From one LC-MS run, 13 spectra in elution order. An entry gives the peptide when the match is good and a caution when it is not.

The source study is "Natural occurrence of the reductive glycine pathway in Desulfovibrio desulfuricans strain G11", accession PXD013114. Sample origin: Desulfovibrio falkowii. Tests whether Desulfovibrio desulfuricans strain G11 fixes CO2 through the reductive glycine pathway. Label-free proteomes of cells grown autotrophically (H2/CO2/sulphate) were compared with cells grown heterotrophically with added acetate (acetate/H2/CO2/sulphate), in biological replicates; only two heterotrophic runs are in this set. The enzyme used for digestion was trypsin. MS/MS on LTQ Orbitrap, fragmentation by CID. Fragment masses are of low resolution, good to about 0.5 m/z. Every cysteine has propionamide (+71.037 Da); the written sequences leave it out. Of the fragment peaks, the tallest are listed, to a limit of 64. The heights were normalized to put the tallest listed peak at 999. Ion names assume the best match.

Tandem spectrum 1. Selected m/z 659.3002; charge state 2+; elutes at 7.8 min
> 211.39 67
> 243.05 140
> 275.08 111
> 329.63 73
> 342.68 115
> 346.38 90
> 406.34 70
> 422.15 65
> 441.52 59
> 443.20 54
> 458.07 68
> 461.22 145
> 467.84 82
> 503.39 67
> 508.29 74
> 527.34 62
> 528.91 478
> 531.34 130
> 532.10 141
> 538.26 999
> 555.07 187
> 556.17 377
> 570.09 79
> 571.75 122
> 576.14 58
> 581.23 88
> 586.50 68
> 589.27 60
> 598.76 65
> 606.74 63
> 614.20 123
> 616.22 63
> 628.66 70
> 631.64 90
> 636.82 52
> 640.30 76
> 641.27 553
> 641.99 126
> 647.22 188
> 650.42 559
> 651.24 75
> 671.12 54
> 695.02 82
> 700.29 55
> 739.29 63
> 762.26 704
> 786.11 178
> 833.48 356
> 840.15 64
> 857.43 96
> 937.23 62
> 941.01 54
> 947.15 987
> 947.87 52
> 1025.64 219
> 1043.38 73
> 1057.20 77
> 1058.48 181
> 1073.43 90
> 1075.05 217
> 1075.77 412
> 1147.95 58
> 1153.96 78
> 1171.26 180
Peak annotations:
275.08: y(2)
346.38: y(3)
461.22: y(4)
532.10: y(5)
647.22: y(6)
762.26: y(7)
833.48: y(8)
947.15: y(9)
1075.77: y(10)
243.05: b(2)
556.17: b(5)
671.12: b(6)
786.11: b(7)
857.43: b(8)
1043.38: b(10)
1171.26: b(11)
443.20: y(4)-H2O
1058.48: y(10)-NH3
840.15: b(8)-NH3
538.26: y(10)++ or b(5)-H2O
650.42: precursor-H2O++
Peptide candidates:
  LEQNADDADAQK | 0.99
Molecular formula: C52H84N16O24
Precursor mass error: +1.1 ppm

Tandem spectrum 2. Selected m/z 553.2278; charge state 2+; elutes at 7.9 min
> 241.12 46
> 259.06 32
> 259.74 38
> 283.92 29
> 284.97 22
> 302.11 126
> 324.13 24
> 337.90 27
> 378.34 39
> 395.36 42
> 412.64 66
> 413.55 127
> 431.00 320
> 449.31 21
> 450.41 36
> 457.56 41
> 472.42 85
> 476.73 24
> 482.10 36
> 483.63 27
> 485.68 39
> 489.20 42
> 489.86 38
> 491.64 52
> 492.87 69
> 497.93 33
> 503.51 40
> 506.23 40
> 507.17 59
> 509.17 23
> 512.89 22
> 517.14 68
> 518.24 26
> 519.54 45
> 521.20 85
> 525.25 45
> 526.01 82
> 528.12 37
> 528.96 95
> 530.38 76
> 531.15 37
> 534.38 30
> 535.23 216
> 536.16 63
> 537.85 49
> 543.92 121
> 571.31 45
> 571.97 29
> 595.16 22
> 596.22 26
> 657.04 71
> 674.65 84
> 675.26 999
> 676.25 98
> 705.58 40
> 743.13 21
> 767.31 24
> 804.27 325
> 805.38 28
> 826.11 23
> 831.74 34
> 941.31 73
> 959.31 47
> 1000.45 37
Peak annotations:
675.26: y(6)
804.27: y(7)
302.11: b(3)
431.00: b(4)
528.12: b(5)
959.31: b(9)
767.31: b(8)-H2O
941.31: b(9)-H2O
543.92: precursor-H2O++
676.25: y(6) isotope
805.38: y(7) isotope
Peptide candidates:
  DGEEPEAGCK | 0.99
Molecular formula: C43H68N12O20S
Precursor mass error: +1.5 ppm

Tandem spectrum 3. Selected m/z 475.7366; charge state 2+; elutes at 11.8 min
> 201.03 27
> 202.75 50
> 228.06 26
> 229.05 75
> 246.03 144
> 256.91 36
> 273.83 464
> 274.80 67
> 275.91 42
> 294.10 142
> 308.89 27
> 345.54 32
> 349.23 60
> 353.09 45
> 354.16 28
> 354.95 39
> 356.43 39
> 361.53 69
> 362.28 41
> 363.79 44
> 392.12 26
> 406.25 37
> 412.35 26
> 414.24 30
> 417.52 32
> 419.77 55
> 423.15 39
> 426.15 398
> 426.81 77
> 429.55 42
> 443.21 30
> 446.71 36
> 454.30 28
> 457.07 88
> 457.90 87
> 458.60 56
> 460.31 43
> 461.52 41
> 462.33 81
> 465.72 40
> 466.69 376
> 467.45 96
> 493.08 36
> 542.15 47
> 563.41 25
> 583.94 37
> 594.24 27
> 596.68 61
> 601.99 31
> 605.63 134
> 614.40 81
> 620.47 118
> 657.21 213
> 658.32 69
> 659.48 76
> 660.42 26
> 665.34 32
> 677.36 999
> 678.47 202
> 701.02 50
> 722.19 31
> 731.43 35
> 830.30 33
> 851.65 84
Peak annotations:
349.23: y(3)
462.33: y(4)
563.41: y(5)
620.47: y(6)
677.36: y(7)
851.65: y(8)
426.15: y(8)++
659.48: y(7)-H2O
246.03: a(2)
466.69: precursor-H2O++
678.47: y(7) isotope
Peptide candidates:
  VCGGTLSSR | 0.99
Molecular formula: C37H67N13O14S
Precursor mass error: -6.8 ppm

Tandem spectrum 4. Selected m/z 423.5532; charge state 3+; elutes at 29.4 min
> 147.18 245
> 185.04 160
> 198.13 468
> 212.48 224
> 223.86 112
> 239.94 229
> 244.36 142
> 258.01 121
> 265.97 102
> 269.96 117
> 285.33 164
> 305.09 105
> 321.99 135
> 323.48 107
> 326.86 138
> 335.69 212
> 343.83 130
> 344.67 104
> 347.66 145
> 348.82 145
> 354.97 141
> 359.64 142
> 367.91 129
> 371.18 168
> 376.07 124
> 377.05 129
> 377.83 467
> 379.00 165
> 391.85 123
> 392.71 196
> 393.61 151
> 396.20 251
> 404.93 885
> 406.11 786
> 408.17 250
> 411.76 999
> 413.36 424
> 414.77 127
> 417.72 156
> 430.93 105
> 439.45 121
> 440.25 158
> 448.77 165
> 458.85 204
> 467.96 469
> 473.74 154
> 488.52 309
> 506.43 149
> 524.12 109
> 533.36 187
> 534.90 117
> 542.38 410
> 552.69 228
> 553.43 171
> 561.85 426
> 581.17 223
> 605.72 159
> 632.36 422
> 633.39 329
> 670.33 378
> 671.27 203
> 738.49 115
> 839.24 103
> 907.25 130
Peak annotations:
147.18: y(1)
413.36: y(3)
542.38: y(4)
670.33: y(5)
335.69: y(5)++
448.77: y(7)++
506.43: y(8)++
561.85: b(9)++
488.52: b(8)-H2O++
417.72: precursor-H2O+++
671.27: y(5) isotope
Peptide candidates:
  EKDILQEHEK | 0.99
Molecular formula: C54H89N15O20
Precursor mass error: -2.4 ppm

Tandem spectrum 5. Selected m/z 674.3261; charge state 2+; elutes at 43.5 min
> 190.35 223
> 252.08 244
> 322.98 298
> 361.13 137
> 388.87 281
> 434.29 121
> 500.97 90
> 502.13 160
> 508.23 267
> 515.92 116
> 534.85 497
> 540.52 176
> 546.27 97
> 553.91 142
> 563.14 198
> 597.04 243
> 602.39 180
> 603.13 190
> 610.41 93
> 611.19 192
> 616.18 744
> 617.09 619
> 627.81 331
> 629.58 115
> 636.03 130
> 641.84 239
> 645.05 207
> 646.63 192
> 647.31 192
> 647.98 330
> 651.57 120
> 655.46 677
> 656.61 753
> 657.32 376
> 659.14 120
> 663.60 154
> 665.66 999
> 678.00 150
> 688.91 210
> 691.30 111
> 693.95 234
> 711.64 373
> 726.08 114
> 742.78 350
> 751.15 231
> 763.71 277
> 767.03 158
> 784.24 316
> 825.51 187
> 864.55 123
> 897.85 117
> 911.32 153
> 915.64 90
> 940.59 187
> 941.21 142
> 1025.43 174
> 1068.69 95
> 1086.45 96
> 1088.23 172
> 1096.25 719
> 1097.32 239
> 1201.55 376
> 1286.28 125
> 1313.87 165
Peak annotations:
434.29: y(4)
597.04: y(5)
1025.43: y(9)
1096.25: y(10)
252.08: b(2)
322.98: b(3)
751.15: b(7)
1201.55: b(11)
1097.32: y(10) isotope
Peptide candidates:
  NHADSLIYGTEK | 0.98
Molecular formula: C58H90N16O21
Precursor mass error: -6.7 ppm

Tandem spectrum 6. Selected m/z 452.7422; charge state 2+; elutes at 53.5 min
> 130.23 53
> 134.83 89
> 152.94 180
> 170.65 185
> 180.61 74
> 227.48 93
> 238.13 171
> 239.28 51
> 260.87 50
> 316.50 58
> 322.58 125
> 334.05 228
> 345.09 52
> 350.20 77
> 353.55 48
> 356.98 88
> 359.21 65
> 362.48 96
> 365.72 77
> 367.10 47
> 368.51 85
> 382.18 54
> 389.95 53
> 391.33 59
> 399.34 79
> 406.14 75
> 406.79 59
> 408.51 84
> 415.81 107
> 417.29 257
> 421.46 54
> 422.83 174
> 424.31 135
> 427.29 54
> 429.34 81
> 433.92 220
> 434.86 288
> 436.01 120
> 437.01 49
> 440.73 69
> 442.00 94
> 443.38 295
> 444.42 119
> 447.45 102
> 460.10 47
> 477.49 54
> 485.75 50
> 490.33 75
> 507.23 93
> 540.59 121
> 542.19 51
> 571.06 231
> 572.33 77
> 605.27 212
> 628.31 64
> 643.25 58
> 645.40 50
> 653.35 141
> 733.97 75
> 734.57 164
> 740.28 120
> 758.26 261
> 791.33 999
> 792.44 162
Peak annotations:
359.21: y(3)
490.33: y(4)
605.27: y(5)
734.57: y(6)
791.33: y(7)
758.26: b(7)
152.94: b(2)-H2O
740.28: b(7)-H2O
792.44: y(7) isotope
Peptide candidates:
  LGEDMLVK | 0.99
Molecular formula: C39H69N9O13S
Precursor mass error: -4.1 ppm

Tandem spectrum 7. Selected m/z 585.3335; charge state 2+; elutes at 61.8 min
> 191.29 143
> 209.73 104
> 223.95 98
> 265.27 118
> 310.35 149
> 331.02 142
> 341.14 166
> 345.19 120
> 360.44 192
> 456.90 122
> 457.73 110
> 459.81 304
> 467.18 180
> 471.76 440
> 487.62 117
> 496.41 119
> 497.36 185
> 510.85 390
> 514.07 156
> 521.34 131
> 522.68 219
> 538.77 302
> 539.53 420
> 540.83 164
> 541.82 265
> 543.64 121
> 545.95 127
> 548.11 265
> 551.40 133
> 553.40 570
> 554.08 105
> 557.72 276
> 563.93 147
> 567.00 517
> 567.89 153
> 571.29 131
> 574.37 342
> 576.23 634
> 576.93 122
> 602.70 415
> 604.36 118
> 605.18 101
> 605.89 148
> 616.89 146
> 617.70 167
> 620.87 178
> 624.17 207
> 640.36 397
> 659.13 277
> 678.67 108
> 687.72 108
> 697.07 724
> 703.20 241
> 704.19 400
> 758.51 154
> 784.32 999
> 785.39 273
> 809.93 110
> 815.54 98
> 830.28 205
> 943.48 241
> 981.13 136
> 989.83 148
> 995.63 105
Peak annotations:
758.51: y(7)
943.48: y(9)
341.14: b(3)
640.36: b(6)
995.63: b(10)
576.23: precursor-H2O++
Peptide candidates:
  LLNAVEAVNAR | 0.95
Molecular formula: C50H88N16O16
Precursor mass error: -3.4 ppm

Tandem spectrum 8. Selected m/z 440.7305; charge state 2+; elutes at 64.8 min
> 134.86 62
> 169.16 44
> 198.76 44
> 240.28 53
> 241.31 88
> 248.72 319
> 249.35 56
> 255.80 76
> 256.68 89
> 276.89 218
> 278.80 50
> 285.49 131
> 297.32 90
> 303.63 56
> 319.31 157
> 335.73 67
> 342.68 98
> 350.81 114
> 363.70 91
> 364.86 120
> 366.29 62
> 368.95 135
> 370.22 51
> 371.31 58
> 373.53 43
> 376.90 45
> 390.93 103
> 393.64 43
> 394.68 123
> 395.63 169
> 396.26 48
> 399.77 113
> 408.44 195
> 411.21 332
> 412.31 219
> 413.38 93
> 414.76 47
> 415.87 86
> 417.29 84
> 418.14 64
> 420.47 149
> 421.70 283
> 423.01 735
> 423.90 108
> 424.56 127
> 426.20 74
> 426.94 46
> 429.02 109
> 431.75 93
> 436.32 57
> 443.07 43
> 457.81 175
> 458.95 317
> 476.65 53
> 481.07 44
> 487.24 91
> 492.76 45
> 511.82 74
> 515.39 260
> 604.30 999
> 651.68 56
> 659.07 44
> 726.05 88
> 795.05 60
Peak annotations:
319.31: y(3)
604.30: y(5)
431.75: precursor-H2O++
Peptide candidates:
  YIWVDGK | 0.80

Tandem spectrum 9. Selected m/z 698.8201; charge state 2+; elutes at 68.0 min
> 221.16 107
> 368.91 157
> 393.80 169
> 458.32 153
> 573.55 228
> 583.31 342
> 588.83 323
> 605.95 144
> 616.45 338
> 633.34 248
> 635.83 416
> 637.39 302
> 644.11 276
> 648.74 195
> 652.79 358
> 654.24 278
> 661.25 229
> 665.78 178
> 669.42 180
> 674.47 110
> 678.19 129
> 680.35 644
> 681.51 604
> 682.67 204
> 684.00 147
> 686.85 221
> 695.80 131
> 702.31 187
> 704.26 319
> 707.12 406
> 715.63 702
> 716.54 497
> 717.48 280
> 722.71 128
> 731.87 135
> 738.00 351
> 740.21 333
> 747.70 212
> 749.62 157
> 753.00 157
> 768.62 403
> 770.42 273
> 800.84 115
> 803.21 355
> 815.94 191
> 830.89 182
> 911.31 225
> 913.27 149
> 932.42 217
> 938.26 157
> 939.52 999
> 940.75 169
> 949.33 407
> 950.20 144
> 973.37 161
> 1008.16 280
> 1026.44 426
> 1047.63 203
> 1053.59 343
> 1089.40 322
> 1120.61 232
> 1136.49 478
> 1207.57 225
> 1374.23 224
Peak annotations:
458.32: y(4)
973.37: y(9)
1136.49: y(10)
633.34: y(11)++
939.52: b(8)
1026.44: b(9)
669.42: y(6)-NH3
Peptide candidates:
  MEYSAEDISPVR | 0.90
Molecular formula: C59H93N15O22S
Precursor mass error: -6.0 ppm

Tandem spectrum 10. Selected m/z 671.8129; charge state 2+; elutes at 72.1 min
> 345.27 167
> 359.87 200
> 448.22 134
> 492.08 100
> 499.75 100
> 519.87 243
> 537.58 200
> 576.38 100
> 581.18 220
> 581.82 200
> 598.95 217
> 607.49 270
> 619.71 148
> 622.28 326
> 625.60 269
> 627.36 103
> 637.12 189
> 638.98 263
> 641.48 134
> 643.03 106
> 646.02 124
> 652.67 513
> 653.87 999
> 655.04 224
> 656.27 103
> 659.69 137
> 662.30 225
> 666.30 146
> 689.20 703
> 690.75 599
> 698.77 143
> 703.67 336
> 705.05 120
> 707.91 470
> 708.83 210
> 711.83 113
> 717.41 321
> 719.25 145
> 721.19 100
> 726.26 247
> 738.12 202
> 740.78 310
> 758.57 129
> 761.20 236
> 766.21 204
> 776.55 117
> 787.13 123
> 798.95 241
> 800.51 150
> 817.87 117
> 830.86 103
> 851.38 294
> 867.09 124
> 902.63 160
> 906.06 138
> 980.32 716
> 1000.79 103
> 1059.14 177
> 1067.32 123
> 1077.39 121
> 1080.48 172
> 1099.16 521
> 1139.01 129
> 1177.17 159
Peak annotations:
345.27: y(3)
851.38: y(7)
980.32: y(8)
1067.32: y(9)
492.08: b(5)
1099.16: b(10)
719.25: y(6)-NH3
Peptide candidates:
  AGFSEDDYLTPK | 0.98
Molecular formula: C60H87N13O22
Precursor mass error: +1.8 ppm

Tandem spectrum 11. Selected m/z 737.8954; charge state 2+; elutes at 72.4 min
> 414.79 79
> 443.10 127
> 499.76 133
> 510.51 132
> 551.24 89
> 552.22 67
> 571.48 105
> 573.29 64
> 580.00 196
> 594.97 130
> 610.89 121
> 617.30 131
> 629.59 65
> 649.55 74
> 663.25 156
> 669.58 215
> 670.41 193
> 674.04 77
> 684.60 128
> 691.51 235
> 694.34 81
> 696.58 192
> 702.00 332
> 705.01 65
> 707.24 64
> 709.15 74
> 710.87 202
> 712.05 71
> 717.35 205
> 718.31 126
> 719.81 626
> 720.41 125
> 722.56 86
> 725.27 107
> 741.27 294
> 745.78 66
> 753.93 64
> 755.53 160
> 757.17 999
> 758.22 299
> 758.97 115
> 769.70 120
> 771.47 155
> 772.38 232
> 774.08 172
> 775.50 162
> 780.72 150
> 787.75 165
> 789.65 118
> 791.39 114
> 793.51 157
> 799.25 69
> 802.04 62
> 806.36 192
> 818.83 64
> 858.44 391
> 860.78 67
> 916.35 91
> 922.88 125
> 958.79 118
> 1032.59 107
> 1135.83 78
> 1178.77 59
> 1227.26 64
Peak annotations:
757.17: y(7)
858.44: y(8)
1032.59: y(9)
573.29: y(10)++
694.34: y(12)++
443.10: b(4)
617.30: b(5)
916.35: b(8)
758.22: y(7) isotope
Peptide candidates:
  SELLCTPTPITTK | 0.99
Molecular formula: C64H111N15O22S
Precursor mass error: +0.9 ppm

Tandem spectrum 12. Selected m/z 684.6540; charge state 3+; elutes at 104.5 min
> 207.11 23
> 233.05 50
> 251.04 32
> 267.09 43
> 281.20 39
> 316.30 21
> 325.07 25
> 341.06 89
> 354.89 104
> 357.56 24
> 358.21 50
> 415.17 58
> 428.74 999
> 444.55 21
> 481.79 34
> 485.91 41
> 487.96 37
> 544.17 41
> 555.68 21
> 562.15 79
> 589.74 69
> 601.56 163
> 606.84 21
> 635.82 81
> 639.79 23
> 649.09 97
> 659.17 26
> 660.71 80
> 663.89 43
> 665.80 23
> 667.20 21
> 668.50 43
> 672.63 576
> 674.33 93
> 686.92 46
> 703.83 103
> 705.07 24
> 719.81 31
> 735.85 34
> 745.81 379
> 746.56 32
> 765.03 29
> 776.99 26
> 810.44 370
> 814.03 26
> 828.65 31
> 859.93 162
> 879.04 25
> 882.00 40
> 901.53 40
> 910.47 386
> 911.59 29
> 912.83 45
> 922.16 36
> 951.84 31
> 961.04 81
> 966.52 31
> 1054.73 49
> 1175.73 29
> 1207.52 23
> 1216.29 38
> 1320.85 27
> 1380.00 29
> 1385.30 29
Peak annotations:
341.06: y(3)
660.71: y(13)++
745.81: y(15)++
810.44: y(16)++
859.93: y(17)++
910.47: y(18)++
961.04: y(19)++
233.05: b(2)
562.15: b(5)
267.09: y(2)-NH3
415.17: b(4)-H2O
544.17: b(5)-H2O
601.56: y(18)-H2O+++ or y(18)-NH3+++
Peptide candidates:
  MTTVEGLFTCADGVGASGHK | 0.90
Molecular formula: C86H138N24O30S2
Precursor mass error: -2.5 ppm

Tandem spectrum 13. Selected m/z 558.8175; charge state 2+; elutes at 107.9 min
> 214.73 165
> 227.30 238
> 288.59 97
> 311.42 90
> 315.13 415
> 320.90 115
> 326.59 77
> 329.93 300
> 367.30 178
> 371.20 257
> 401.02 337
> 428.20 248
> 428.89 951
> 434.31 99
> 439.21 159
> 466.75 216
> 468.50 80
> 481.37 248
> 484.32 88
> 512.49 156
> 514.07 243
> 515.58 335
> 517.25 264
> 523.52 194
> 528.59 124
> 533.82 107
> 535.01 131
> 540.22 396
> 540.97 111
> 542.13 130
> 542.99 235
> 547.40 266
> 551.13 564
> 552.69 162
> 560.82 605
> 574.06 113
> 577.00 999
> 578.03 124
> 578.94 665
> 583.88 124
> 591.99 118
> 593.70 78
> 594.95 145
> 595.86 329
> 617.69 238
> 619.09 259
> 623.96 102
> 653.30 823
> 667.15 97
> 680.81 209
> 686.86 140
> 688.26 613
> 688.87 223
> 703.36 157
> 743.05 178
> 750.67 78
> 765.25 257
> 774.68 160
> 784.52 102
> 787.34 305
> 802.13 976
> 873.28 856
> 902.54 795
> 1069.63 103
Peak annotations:
315.13: y(3)
428.20: y(4)
688.26: y(6)
787.34: y(7)
902.54: y(8)
329.93: b(3)
428.89: b(4)
802.13: b(7)
873.28: b(8)
401.02: a(4)
Peptide candidates:
  DVDVFLIAPK | 0.99
Molecular formula: C53H85N11O15
Precursor mass error: -2.0 ppm